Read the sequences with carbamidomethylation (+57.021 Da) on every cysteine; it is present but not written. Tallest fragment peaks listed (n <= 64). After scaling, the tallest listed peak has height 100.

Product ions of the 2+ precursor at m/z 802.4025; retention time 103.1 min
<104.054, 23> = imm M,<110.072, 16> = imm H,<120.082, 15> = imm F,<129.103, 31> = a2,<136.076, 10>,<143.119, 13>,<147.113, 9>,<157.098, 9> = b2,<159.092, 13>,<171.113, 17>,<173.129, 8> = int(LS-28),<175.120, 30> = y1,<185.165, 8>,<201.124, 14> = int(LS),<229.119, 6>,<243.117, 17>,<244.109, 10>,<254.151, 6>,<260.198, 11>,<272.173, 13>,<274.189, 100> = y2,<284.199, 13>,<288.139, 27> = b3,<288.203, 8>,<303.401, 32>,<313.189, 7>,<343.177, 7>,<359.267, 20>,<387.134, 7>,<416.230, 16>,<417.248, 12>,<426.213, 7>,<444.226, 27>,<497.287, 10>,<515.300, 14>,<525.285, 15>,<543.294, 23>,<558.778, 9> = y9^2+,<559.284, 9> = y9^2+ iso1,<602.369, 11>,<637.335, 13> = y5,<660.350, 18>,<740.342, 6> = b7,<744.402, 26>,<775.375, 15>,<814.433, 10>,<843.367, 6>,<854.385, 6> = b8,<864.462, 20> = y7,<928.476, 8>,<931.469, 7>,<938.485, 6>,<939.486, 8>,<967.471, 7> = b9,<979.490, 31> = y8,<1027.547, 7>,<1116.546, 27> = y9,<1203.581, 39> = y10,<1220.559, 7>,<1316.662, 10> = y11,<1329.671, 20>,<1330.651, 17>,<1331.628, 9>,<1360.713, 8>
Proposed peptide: GVMLSHDNITFDVR
Confidence in the match: 99%
Molecular formula: C69H110N20O22S; Monoisotopic mass: 1602.7824 Da; Precursor error: +5.0 ppm; Matched intensity: 46%; Organism: Drosophila melanogaster; Observed mass: 1602.790 Da; Residues the ladder does not order: G1-V2, T10-D12

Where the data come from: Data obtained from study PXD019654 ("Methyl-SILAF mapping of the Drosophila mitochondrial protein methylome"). organism=Drosophila melanogaster. Enzymatic digestion was performed using trypsin. How were the ions fragmented? By HCD.